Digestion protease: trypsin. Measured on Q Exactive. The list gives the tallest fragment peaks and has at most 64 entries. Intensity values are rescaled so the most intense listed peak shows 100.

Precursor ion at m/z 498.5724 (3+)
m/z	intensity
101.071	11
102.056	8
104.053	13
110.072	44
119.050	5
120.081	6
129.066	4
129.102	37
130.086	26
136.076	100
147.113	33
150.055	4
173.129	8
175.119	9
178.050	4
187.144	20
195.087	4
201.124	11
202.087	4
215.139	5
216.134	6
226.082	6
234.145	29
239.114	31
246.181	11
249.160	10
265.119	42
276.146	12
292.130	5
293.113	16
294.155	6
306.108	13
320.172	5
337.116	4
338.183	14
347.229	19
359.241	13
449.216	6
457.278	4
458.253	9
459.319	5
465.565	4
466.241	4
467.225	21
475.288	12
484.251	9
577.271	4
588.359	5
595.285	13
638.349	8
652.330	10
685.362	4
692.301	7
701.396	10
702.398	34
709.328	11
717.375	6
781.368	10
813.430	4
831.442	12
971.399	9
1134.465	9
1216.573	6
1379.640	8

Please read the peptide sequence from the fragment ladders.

Precursor: m/z 498.5724; charge: 3+; neutral mass: 1492.695 Da.

Beginning at water plus a proton (19.018), read the y ions from the C-terminus:
y1 147.113: +128.095 = K
y2 234.145: +87.032 = S
y3 347.229: +113.084 = L/I
y4 475.288: +128.059 = Q
y5 638.349: +163.061 = Y
MH+ minus the last y ion: 855.35 = a gap, left open

Stepping through the b ions from the N-terminus, beginning from a proton (1.007):
b2 239.114: +238.107 = a gap that fits H + T (order open)
b3 338.183: +99.069 = V
b4 467.225: +129.042 = E
b5 595.285: +128.060 = Q
b6 709.328: +114.043 = N

b 709.328 plus y 638.349 differs from the neutral mass plus two protons by 147.03 = M(+15.99)

Partial sequence: <gap 238.107>VEQNM(+15.99)YQLSK. Any L could be I.

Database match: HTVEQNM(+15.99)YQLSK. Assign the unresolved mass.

238.107 Da is HT, whose residues add up to 238.107.
Total: 1492.698 Da calculated, 1492.695 Da from the precursor.

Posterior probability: 0.99
What each peak is: 147.11 -> y1+, 234.15 -> y2+, 347.23 -> y3+, 475.29 -> y4+, 638.35 -> y5+, 239.11 -> b2+, 338.18 -> b3+, 467.23 -> b4+, 595.29 -> b5+, 709.33 -> b6+, 129.10 -> y1-H2O+, 130.09 -> y1-NH3+, 216.13 -> y2-H2O+, 457.28 -> y4-H2O+, 320.17 -> b3-H2O+, 449.22 -> b4-H2O+, 577.27 -> b5-H2O+, 692.30 -> b6-NH3+, 173.13 -> int. TV-CO, 201.12 -> int. TV, 292.13 -> int. YQ, 101.07 -> imm Q, 102.06 -> imm E, 104.05 -> imm M, 110.07 -> imm H, 136.08 -> imm Y